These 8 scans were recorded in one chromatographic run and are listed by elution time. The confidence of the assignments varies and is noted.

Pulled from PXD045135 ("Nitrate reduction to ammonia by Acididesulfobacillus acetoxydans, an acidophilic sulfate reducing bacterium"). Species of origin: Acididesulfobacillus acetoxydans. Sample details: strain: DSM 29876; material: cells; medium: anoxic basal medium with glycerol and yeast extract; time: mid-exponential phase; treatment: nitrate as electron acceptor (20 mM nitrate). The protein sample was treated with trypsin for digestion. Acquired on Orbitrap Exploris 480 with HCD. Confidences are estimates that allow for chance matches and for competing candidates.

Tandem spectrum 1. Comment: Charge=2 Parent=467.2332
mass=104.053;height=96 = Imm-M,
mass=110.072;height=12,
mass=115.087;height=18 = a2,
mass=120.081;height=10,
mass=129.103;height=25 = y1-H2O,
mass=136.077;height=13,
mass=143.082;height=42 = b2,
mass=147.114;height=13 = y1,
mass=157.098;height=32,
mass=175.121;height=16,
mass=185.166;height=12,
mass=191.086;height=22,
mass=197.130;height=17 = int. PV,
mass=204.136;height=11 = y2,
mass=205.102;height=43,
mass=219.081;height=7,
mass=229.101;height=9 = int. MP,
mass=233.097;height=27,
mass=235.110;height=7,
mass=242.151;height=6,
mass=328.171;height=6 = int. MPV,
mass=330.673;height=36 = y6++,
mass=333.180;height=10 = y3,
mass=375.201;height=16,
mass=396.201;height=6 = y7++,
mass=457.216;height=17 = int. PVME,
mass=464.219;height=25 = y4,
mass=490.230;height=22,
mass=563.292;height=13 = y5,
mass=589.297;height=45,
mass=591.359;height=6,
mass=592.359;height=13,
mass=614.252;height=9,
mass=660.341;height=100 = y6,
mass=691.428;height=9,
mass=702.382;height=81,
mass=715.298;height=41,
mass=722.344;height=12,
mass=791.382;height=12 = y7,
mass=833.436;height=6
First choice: AAMPVMEGK (confidence 0.99)
Calculated monoisotopic mass: 932.4460 Da; Explained intensity: 49%; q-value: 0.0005; Stretches of unproven order: none

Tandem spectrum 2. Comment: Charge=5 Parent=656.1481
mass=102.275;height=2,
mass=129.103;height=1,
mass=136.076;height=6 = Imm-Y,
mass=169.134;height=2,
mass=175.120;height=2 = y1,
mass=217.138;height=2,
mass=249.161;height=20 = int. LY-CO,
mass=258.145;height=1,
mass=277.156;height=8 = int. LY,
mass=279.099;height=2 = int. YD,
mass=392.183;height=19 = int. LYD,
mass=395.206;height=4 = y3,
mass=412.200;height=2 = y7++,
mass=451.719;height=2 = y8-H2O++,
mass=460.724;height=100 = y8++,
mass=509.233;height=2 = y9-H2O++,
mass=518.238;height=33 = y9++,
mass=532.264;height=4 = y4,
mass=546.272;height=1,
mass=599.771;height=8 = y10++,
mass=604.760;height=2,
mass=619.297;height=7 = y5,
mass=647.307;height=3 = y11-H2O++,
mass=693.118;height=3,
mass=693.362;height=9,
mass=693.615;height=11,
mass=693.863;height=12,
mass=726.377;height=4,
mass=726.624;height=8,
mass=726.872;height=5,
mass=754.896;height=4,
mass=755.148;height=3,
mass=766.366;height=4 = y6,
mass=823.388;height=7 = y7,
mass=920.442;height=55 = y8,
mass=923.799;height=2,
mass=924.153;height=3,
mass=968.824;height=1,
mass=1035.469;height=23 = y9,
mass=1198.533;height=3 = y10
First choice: TAQILVGDFLTSPYSRSKLYDPGFSHGYR selected as M+1 (confidence 0.85)
Calculated monoisotopic mass: 3274.6411 Da; Explained intensity: 80%; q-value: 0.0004; Stretches of unproven order: T1-L19, G27-Y28

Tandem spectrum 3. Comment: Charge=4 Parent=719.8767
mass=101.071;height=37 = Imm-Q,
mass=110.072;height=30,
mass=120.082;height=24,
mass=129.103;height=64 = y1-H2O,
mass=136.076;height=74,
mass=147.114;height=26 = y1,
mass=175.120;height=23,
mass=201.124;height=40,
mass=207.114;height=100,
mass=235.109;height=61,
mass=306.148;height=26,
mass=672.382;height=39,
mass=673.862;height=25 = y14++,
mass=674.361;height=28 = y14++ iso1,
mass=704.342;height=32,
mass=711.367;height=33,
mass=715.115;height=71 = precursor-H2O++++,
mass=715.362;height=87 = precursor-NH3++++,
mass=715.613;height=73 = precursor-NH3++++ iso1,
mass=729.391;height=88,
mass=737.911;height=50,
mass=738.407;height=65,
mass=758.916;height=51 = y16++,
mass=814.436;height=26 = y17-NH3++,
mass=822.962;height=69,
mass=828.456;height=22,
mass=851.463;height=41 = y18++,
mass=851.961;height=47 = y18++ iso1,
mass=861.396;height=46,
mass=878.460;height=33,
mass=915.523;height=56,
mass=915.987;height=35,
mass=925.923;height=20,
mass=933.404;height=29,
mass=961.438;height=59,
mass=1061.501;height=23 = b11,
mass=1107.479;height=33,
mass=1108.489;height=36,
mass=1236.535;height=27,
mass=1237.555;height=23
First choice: KTPGVDMSTGSLGQGLSAANGMALAGKLDK selected as M+1 (confidence 0.45); else TPGVDMSTGSLGQGLSAANGMALAGKLDKK selected as M+1 (confidence 0.10)
More than one sequence is compatible with the scan.

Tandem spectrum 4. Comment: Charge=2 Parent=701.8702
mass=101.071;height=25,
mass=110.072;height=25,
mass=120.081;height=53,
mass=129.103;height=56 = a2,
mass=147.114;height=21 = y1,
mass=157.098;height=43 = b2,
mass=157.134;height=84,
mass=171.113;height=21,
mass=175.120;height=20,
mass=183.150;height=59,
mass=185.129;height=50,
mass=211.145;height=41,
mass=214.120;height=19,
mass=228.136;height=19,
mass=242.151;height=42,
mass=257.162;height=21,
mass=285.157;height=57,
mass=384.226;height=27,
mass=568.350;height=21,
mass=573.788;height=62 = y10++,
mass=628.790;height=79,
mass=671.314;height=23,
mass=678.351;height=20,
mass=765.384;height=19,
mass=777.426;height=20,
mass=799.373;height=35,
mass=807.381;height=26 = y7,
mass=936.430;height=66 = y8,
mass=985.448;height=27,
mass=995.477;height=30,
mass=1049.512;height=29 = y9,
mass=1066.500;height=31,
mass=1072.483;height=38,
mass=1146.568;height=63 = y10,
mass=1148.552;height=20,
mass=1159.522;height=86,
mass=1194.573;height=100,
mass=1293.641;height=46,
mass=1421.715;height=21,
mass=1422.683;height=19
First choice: GVVPIEMSNAWAK selected as M+1 (confidence 0.99)
Calculated monoisotopic mass: 1400.7122 Da; Explained intensity: 23%; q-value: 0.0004; Stretches of unproven order: G1-V2, M7-A12

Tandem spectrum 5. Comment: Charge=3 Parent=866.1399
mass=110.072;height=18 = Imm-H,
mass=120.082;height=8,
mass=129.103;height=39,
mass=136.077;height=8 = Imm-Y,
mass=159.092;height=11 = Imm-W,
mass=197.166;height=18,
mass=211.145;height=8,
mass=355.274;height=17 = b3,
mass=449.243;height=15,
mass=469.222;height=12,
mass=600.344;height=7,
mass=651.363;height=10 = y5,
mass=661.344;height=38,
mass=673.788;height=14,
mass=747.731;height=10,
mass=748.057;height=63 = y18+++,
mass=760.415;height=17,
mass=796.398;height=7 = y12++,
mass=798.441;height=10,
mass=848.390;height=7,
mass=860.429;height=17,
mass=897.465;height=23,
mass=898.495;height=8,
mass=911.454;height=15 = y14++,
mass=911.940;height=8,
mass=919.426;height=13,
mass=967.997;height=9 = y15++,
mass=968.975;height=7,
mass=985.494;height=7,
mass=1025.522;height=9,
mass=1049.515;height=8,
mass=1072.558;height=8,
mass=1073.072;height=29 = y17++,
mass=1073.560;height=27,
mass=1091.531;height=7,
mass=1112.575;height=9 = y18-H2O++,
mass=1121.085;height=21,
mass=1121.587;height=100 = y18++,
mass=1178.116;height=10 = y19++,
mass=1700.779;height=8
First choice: KLLPPIITEN[Deamidated]YGQWKYHEIPR (confidence 0.30); else KLLPPIITENYGQ[Deamidated]WKYHEIPR (confidence 0.20)
These differ only in where the modification sits.

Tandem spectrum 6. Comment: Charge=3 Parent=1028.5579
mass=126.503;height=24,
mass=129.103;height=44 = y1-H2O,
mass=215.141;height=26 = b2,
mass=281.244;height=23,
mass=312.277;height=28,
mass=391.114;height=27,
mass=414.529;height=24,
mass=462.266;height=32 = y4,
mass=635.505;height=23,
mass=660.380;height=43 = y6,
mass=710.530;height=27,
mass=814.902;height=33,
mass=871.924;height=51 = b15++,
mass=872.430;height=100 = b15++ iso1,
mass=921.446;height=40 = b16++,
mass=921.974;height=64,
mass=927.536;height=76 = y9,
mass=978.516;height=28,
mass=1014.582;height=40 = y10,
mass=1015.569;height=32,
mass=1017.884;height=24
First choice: TLIKGDFDRAFAEYDVLLSPVAPTPAFK selected as M+2 (confidence 0.90)
Calculated monoisotopic mass: 3080.6223 Da; Explained intensity: 56%; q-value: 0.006; Stretches of unproven order: T1-L2, I3-D15, P20-A22, P23-T24, P25-K28

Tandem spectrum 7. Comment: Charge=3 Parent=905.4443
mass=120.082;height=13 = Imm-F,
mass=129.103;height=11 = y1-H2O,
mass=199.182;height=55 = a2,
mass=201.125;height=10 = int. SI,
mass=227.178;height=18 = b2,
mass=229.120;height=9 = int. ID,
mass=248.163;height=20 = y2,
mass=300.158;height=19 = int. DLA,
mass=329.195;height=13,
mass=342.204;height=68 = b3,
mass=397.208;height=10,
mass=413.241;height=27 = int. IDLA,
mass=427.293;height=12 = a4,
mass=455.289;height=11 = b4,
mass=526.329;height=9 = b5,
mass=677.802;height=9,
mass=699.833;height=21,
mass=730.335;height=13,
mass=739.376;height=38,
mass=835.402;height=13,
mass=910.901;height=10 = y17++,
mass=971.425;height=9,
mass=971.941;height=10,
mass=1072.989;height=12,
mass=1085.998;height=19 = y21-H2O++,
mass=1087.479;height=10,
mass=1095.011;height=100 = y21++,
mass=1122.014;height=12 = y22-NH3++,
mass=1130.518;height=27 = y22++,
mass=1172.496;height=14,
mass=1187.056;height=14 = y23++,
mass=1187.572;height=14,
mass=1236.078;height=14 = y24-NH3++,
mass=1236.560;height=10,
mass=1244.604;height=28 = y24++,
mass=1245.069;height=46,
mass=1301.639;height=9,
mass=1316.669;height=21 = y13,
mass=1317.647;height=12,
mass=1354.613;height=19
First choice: LIDLAPSIAGFFDPNNGGLSQTAETK with a calcium ion in place of two protons (+37.947 Da) (unlocalised) (confidence 0.40)

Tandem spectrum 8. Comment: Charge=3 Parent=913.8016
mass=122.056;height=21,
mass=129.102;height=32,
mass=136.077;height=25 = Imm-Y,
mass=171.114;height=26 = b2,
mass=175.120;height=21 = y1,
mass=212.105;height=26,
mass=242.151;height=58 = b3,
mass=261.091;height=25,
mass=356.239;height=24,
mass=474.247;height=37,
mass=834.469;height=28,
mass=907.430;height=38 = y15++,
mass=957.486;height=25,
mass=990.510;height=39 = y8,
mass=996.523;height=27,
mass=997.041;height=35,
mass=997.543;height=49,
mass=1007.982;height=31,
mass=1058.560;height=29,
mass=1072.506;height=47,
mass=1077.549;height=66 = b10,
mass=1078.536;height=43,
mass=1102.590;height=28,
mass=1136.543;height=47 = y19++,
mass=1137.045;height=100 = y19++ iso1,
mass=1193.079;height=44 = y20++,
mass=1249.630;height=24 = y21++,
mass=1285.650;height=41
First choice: AVALIEETVENNPFISPYLQAQDR plus a sodium ion in place of a proton (+21.982 Da), site not determined (confidence 0.40)